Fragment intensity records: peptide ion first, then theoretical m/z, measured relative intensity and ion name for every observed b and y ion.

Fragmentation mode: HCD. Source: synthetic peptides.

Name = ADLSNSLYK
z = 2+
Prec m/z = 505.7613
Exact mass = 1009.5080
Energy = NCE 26
                M/Z RelativeIntensity %          Annotation
            939.478                  17                  y8
            864.410                   1                  b8
            824.451                  62                  y7
            711.367                 100                  y6
            701.346                   1                  b7
            624.335                  30                  y5
            588.262                   1                  b6
            510.292                   8                  y4
            501.230                   1                  b5
            470.243                   1              y8(2+)
            423.260                   4                  y3
            412.729                  19              y7(2+)
            387.187                   3                  b4
            356.187                   1              y6(2+)
            310.176                  16                  y2
            300.155                   8                  b3
            187.071                  32                  b2
            147.113                  10                  y1

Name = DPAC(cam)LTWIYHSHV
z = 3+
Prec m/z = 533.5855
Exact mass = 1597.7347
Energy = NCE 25
                M/Z RelativeIntensity %          Annotation
           1042.510                   9                  y8
            844.366                  11                  b7
            755.383                  18                  y6
            741.335                   9             b12(2+)
            693.835                 100             y11(2+)
            658.316                  98             y10(2+)
            642.299                  50                  y5
            578.301                  53              y9(2+)
            557.239                   6                  b5
            521.759                  49              y8(2+)
            479.236                  22                  y4
            471.235                  13              y7(2+)
            444.155                  14                  b4
            378.195                  17              y6(2+)
            342.177                   8                  y3
            321.653                  17              y5(2+)
            284.124                  31                  b3
            255.145                   9                  y2
            213.087                  39                  b2
            118.086                  68                  y1

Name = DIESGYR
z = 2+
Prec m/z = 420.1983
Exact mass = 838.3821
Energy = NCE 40
                M/Z RelativeIntensity %          Annotation
            611.278                 100                  y5
            482.236                  79                  y4
            395.204                  24                  y3
            358.161                   1                  b3
            338.182                  10                  y2
            229.118                  12                  b2
            175.119                  58                  y1

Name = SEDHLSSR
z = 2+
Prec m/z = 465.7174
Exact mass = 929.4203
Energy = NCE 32
                M/Z RelativeIntensity %          Annotation
            843.396                   3                  y7
            714.353                  61                  y6
            669.284                   2                  b6
            599.326                  48                  y5
            582.252                  11                  b5
            469.168                  27                  b4
            462.267                 100                  y4
            422.201                  16              y7(2+)
            357.680                  71              y6(2+)
            349.183                  85                  y3
            332.109                   6                  b3
            300.167                  81              y5(2+)
            262.151                   8                  y2
            217.082                  27                  b2
            175.119                  23                  y1